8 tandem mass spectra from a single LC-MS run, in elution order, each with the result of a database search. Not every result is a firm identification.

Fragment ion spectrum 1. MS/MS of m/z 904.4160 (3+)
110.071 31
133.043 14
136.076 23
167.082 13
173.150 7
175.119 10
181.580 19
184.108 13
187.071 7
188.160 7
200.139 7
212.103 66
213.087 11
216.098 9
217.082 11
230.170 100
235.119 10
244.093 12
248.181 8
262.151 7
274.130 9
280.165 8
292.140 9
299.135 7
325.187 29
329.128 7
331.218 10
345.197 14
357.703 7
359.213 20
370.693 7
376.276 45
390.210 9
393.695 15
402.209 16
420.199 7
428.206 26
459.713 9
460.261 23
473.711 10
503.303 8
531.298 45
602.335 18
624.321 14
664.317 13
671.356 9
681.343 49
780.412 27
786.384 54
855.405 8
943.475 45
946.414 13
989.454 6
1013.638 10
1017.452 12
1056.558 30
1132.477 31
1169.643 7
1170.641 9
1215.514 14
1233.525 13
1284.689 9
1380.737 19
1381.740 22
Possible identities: {"(+229.16)-ETAAS(+79.97)DC(+57.02)ADTPNILYVGPHQSR": "very strong"}
Elemental formula: C108[13C]4H177N31[15N]O42PS
Precursor mass error: +0.0 ppm
Explained intensity: 73%
Protein's organism: Plasmodium falciparum
Measured neutral mass: 2710.226 Da
Identified fragments:
110.071 31 H immonium
133.043 14 C(cam) immonium
136.076 23 Y immonium
167.082 13 ?
173.150 7 ?
175.119 10 y1
181.580 19 ?
184.108 13 int PN-CO
187.071 7 int AD
188.160 7 ?
200.139 7 ?
212.103 66 int PN
213.087 11 ?
216.098 9 int QS
217.082 11 int DT
230.170 100 tag ion
235.119 10 int PH
244.093 12 ?
248.181 8 ?
262.151 7 y2
274.130 9 ?
280.165 8 ?
292.140 9 int GPH
299.135 7 ?
325.187 29 int PNI
329.128 7 ?
331.218 10 a1
345.197 14 ?
357.703 7 ?
359.213 20 b1
370.693 7 ?
376.276 45 ?
390.210 9 y3
393.695 15 ?
402.209 16 ?
420.199 7 int GPHQ
428.206 26 ?
459.713 9 ?
460.261 23 b2
473.711 10 ?
503.303 8 a3
531.298 45 b3
602.335 18 b4
624.321 14 y5
664.317 13 y6-NH3
671.356 9 b5-H3PO4
681.343 49 y6
780.412 27 y7
786.384 54 b6-H3PO4
855.405 8 ?
943.475 45 y8
946.414 13 b7-H3PO4
989.454 6 ?
1013.638 10 ?
1017.452 12 b8-H3PO4
1056.558 30 y9
1132.477 31 b9-H3PO4
1169.643 7 y10
1170.641 9 y10 M+1
1215.514 14 ?
1233.525 13 b10-H3PO4
1284.689 9 ?
1380.737 19 y12
1381.740 22 y12 M+1

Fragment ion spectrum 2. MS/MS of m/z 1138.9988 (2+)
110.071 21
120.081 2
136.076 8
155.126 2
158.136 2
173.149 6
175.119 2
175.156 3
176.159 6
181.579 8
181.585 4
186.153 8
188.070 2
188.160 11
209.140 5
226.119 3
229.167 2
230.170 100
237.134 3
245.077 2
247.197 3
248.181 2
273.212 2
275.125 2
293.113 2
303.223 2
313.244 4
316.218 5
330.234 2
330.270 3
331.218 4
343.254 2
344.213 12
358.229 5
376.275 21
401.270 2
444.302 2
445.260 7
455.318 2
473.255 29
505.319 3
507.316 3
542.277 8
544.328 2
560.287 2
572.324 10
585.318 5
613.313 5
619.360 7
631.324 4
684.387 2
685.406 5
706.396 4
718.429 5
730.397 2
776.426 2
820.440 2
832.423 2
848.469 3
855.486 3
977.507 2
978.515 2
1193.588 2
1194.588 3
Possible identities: {"(+229.16)-NESAVNS(+79.97)S(+79.97)TFNNNMK(+229.16) via the M+2 peak": "very weak", "(+229.16)-NESAVNS(+79.97)ST(+79.97)FNNNMK(+229.16) via the M+2 peak": "very weak", "(+229.16)-NESAVNSS(+79.97)T(+79.97)FNNNMK(+229.16) via the M+2 peak": "very weak"}
Protein's organism: Plasmodium falciparum
Measured neutral mass: 2275.983 Da (M+2 peak)
Identified fragments (top candidate):
110.071 21 ?
120.081 2 F immonium
136.076 8 ?
155.126 2 ?
158.136 2 ?
173.149 6 ?
175.119 2 ?
175.156 3 ?
176.159 6 ?
181.579 8 ?
181.585 4 ?
186.153 8 ?
188.070 2 ?
188.160 11 ?
209.140 5 ?
226.119 3 ?
229.167 2 ?
230.170 100 tag ion
237.134 3 ?
245.077 2 ?
247.197 3 ?
248.181 2 ?
273.212 2 ?
275.125 2 ?
293.113 2 ?
303.223 2 ?
313.244 4 ?
316.218 5 a1
330.234 2 ?
330.270 3 ?
331.218 4 ?
343.254 2 ?
344.213 12 b1
358.229 5 ?
376.275 21 y1
401.270 2 ?
444.302 2 ?
445.260 7 a2
455.318 2 ?
473.255 29 b2
505.319 3 ?
507.316 3 y2
542.277 8 b3-H2O
544.328 2 ?
560.287 2 b3
572.324 10 ?
585.318 5 ?
613.313 5 b4-H2O
619.360 7 ?
631.324 4 b4
684.387 2 ?
685.406 5 ?
706.396 4 ?
718.429 5 ?
730.397 2 b5
776.426 2 ?
820.440 2 ?
832.423 2 y5-NH3
848.469 3 ?
855.486 3 ?
977.507 2 ?
978.515 2 ?
1193.588 2 ?
1194.588 3 ?

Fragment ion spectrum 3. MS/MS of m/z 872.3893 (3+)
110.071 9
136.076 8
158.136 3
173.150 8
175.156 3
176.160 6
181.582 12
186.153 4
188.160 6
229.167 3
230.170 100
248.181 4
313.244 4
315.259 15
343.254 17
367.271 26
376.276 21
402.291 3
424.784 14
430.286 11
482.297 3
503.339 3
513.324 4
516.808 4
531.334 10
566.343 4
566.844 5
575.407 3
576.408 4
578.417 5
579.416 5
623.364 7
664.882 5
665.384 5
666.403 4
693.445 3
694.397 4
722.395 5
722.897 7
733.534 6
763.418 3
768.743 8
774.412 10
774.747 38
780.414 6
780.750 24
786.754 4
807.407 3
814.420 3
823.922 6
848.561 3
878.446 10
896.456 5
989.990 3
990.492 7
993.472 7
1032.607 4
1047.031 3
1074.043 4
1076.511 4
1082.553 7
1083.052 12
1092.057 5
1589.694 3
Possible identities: {"(+229.16)-LSTYS(+79.97)DDT(+79.97)NVS(+79.97)DDK(+229.16)K(+229.16)": "very strong"}
Elemental formula: C93[13C]12H173N21[15N]3O46P3
Precursor mass error: -0.1 ppm
Explained intensity: 53%
Protein's organism: Plasmodium falciparum
Measured neutral mass: 2614.146 Da
Identified fragments:
110.071 9 ?
136.076 8 Y immonium
158.136 3 ?
173.150 8 ?
175.156 3 ?
176.160 6 ?
181.582 12 ?
186.153 4 ?
188.160 6 ?
229.167 3 ?
230.170 100 tag ion
248.181 4 ?
313.244 4 ?
315.259 15 a1
343.254 17 b1
367.271 26 y2(2+)
376.276 21 y1
402.291 3 a2
424.784 14 y3(2+)
430.286 11 b2
482.297 3 y4(2+)
503.339 3 a3
513.324 4 b3-H2O
516.808 4 y5-H3PO4(2+)
531.334 10 b3
566.343 4 y6-H3PO4(2+)
566.844 5 y6-H3PO4(2+) M+1
575.407 3 ?
576.408 4 ?
578.417 5 ?
579.416 5 ?
623.364 7 y7-H3PO4(2+)
664.882 5 ?
665.384 5 ?
666.403 4 a4
693.445 3 ?
694.397 4 b4
722.395 5 ?
722.897 7 ?
733.534 6 y2
763.418 3 b5-H3PO4
768.743 8 ?
774.412 10 ?
774.747 38 ?
780.414 6 ?
780.750 24 ?
786.754 4 ?
807.407 3 ?
814.420 3 ?
823.922 6 ?
848.561 3 y3
878.446 10 b6-H3PO4
896.456 5 ?
989.990 3 ?
990.492 7 ?
993.472 7 b7-H3PO4
1032.607 4 y5-H3PO4
1047.031 3 ?
1074.043 4 ?
1076.511 4 ?
1082.553 7 ?
1083.052 12 ?
1092.057 5 ?
1589.694 3 ?

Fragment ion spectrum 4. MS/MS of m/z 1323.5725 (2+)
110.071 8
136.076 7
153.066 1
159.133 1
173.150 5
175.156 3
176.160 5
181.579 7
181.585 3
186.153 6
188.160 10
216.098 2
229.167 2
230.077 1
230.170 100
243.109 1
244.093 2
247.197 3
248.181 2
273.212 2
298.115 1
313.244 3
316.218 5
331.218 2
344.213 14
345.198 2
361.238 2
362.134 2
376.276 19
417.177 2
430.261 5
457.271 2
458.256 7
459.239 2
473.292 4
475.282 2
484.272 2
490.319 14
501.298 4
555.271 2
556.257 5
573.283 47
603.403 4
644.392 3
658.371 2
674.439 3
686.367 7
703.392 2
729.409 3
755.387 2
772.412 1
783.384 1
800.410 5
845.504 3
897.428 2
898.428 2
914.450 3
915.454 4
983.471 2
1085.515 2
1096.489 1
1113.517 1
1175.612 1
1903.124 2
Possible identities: {"(+229.16)-NNDINNS(+79.97)EYES(+79.97)MGNAINK(+229.16) via the M+1 peak": "moderate", "(+229.16)-NNDINNSEY(+79.97)ES(+79.97)MGNAINK(+229.16) via the M+1 peak": "very weak", "(+229.16)-NNDINNS(+79.97)EY(+79.97)ESMGNAINK(+229.16) via the M+1 peak": "very weak"}
Protein's organism: Plasmodium falciparum
Measured neutral mass: 2645.130 Da (M+1 peak)
Identified fragments (top candidate):
110.071 8 ?
136.076 7 Y immonium
153.066 1 ?
159.133 1 ?
173.150 5 ?
175.156 3 ?
176.160 5 ?
181.579 7 ?
181.585 3 ?
186.153 6 ?
188.160 10 ?
216.098 2 ?
229.167 2 ?
230.077 1 int ND
230.170 100 tag ion
243.109 1 int GNA
244.093 2 ?
247.197 3 ?
248.181 2 ?
273.212 2 ?
298.115 1 ?
313.244 3 ?
316.218 5 a1
331.218 2 ?
344.213 14 b1
345.198 2 ?
361.238 2 ?
362.134 2 ?
376.276 19 y1
417.177 2 ?
430.261 5 a2
457.271 2 ?
458.256 7 b2
459.239 2 ?
473.292 4 y2-NH3
475.282 2 ?
484.272 2 ?
490.319 14 y2
501.298 4 ?
555.271 2 b3-H2O
556.257 5 b3-NH3
573.283 47 b3
603.403 4 y3
644.392 3 ?
658.371 2 a4
674.439 3 y4
686.367 7 b4
703.392 2 ?
729.409 3 ?
755.387 2 ?
772.412 1 a5
783.384 1 b5-NH3
800.410 5 b5
845.504 3 y6
897.428 2 b6-NH3
898.428 2 b6-NH3 M+1
914.450 3 b6
915.454 4 b6 M+1
983.471 2 b7-H3PO4
1085.515 2 ?
1096.489 1 ?
1113.517 1 ?
1175.612 1 ?
1903.124 2 ?

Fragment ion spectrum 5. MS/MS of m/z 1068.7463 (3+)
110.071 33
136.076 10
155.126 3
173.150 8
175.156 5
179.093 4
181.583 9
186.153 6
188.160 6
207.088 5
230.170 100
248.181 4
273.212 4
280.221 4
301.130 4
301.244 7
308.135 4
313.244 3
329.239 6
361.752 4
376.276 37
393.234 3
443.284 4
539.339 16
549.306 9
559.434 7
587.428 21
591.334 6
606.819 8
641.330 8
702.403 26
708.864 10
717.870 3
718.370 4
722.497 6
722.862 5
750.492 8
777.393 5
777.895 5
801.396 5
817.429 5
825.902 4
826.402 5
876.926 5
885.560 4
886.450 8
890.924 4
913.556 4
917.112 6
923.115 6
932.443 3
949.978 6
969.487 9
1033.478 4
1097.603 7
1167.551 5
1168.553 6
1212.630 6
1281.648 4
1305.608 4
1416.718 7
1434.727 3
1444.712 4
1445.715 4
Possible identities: {"(+229.16)-K(+229.16)YYS(+79.97)DDS(+79.97)YHS(+79.97)EM(+15.99)S(+79.97)DYYK(+229.16)": "weak", "(+229.16)-K(+229.16)YYS(+79.97)DDSY(+79.97)HS(+79.97)EM(+15.99)S(+79.97)DYYK(+229.16)": "very weak", "(+229.16)-K(+229.16)YYS(+79.97)DDS(+79.97)Y(+79.97)HSEM(+15.99)S(+79.97)DYYK(+229.16)": "very weak"}
Protein's organism: Plasmodium falciparum
Measured neutral mass: 3203.217 Da
Identified fragments (top candidate):
110.071 33 H immonium
136.076 10 Y immonium
155.126 3 ?
173.150 8 ?
175.156 5 ?
179.093 4 ?
181.583 9 ?
186.153 6 ?
188.160 6 ?
207.088 5 ?
230.170 100 tag ion
248.181 4 ?
273.212 4 ?
280.221 4 ?
301.130 4 ?
301.244 7 ?
308.135 4 ?
313.244 3 ?
329.239 6 ?
361.752 4 ?
376.276 37 y1
393.234 3 ?
443.284 4 ?
539.339 16 y2
549.306 9 b5-H3PO4(2+)
559.434 7 a1
587.428 21 b1
591.334 6 ?
606.819 8 b6-H3PO4(2+)
641.330 8 ?
702.403 26 y3
708.864 10 ?
717.870 3 ?
718.370 4 ?
722.497 6 a2
722.862 5 ?
750.492 8 b2
777.393 5 ?
777.895 5 ?
801.396 5 ?
817.429 5 y4
825.902 4 ?
826.402 5 ?
876.926 5 ?
885.560 4 a3
886.450 8 y5-H3PO4
890.924 4 ?
913.556 4 b3
917.112 6 ?
923.115 6 ?
932.443 3 ?
949.978 6 ?
969.487 9 ?
1033.478 4 y6-H3PO4
1097.603 7 b5-H3PO4
1167.551 5 ?
1168.553 6 ?
1212.630 6 b6-H3PO4
1281.648 4 ?
1305.608 4 ?
1416.718 7 ?
1434.727 3 ?
1444.712 4 ?
1445.715 4 ?

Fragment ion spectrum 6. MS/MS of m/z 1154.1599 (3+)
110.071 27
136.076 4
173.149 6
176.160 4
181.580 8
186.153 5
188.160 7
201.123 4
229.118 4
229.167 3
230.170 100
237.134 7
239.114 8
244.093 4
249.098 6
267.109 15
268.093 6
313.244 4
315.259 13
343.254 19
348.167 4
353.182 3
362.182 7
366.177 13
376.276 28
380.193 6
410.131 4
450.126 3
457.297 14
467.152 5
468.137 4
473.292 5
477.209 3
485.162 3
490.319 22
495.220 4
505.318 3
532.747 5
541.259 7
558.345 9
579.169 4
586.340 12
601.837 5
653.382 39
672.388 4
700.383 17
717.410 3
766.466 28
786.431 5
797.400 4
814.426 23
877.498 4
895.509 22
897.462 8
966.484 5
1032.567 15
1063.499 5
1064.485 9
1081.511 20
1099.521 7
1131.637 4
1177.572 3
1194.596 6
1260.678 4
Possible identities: {"(+229.16)-INENNT(+79.97)S(+79.97)DIES(+79.97)DNGEVEVHEIYNK(+229.16)": "very weak"}
Measured neutral mass: 3459.458 Da
Identified fragments:
110.071 27 H immonium
136.076 4 Y immonium
173.149 6 ?
176.160 4 ?
181.580 8 ?
186.153 5 ?
188.160 7 ?
201.123 4 int DI-CO
229.118 4 int DI
229.167 3 ?
230.170 100 tag ion
237.134 7 int VH
239.114 8 int HE-CO
244.093 4 int NE
249.098 6 int HE-H2O
267.109 15 int HE
268.093 6 ?
313.244 4 ?
315.259 13 a1
343.254 19 b1
348.167 4 int EVH-H2O
353.182 3 ?
362.182 7 int HEI-H2O
366.177 13 int EVH
376.276 28 y1
380.193 6 int HEI
410.131 4 int IES(+79.97)
450.126 3 ?
457.297 14 b2
467.152 5 ?
468.137 4 ?
473.292 5 y2-NH3
477.209 3 ?
485.162 3 ?
490.319 22 y2
495.220 4 int EVHE
505.318 3 ?
532.747 5 ?
541.259 7 ?
558.345 9 a3
579.169 4 ?
586.340 12 b3
601.837 5 ?
653.382 39 y3
672.388 4 a4
700.383 17 b4
717.410 3 ?
766.466 28 y4
786.431 5 a5
797.400 4 b5-NH3
814.426 23 b5
877.498 4 y5-H2O
895.509 22 y5
897.462 8 b6-H3PO4
966.484 5 ?
1032.567 15 y6
1063.499 5 ?
1064.485 9 ?
1081.511 20 ?
1099.521 7 ?
1131.637 4 y7
1177.572 3 ?
1194.596 6 ?
1260.678 4 y8

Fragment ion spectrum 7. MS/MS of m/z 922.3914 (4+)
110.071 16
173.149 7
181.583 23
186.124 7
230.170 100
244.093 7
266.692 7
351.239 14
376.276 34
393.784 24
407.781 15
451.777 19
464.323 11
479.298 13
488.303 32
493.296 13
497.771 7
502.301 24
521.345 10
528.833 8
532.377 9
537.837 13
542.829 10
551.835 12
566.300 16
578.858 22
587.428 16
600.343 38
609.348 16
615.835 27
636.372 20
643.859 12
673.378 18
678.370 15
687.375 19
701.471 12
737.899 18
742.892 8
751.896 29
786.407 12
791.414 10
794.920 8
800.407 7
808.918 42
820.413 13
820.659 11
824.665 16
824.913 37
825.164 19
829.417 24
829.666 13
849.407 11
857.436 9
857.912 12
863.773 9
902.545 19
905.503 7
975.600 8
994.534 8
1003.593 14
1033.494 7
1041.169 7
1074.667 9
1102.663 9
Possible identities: no confident match
Measured neutral mass: 3685.536 Da

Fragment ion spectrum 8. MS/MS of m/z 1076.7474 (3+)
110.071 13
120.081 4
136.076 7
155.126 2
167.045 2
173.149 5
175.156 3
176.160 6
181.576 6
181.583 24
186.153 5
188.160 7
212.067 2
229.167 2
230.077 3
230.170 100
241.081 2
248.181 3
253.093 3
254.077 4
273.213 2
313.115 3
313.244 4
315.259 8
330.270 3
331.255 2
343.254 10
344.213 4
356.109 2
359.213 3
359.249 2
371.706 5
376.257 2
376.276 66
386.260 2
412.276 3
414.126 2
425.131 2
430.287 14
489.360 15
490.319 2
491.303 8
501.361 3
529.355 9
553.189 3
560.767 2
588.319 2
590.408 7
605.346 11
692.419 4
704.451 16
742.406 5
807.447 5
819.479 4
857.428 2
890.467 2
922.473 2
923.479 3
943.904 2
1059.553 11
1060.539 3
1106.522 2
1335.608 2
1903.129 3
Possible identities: {"(+229.16)-ISVYDDS(+79.97)DNNS(+79.97)S(+79.97)DLDDFDHNDK(+229.16)": "strong"}
Elemental formula: C119[13C]8H191N30[15N]2O60P3
Precursor mass error: -3.0 ppm
Explained intensity: 60%
Protein's organism: Plasmodium falciparum
Measured neutral mass: 3227.220 Da
Identified fragments:
110.071 13 H immonium
120.081 4 F immonium
136.076 7 Y immonium
155.126 2 ?
167.045 2 ?
173.149 5 ?
175.156 3 ?
176.160 6 ?
181.576 6 ?
181.583 24 ?
186.153 5 ?
188.160 7 ?
212.067 2 ?
229.167 2 ?
230.077 3 ?
230.170 100 tag ion
241.081 2 ?
248.181 3 ?
253.093 3 ?
254.077 4 ?
273.213 2 ?
313.115 3 ?
313.244 4 ?
315.259 8 a1
330.270 3 ?
331.255 2 ?
343.254 10 b1
344.213 4 ?
356.109 2 ?
359.213 3 ?
359.249 2 y1-NH3
371.706 5 y4(2+)
376.257 2 ?
376.276 66 y1
386.260 2 ?
412.276 3 b2-H2O
414.126 2 ?
425.131 2 ?
430.287 14 b2
489.360 15 ?
490.319 2 ?
491.303 8 y2
501.361 3 a3
529.355 9 b3
553.189 3 ?
560.767 2 ?
588.319 2 y3-NH3
590.408 7 ?
605.346 11 y3
692.419 4 b4
704.451 16 ?
742.406 5 y4
807.447 5 b5
819.479 4 ?
857.428 2 y5
890.467 2 ?
922.473 2 b6
923.479 3 ?
943.904 2 ?
1059.553 11 ?
1060.539 3 ?
1106.522 2 b8-H3PO4
1335.608 2 ?
1903.129 3 ?

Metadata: Sample source (organism): Plasmodium falciparum 3D7. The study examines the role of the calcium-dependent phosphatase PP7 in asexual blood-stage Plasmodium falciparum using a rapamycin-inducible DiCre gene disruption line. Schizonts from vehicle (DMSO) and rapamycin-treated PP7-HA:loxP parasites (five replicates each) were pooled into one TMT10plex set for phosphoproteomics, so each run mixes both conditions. Sample details: strain: 3D7 DiCre PP7-HA:loxP; material: schizonts (saponin-lysed parasite pellet); medium: RPMI 1640 with Albumax II in human erythrocytes; extract: SMOAC phosphopeptide enrichment, basic reversed-phase fractionation; tmt channels: vehicle (DMSO) vs rapamycin-induced PP7 disruption, 5 each; fraction: fraction 4. Digested with trypsin. MS instrument: Orbitrap Eclipse | fragmentation: HCD.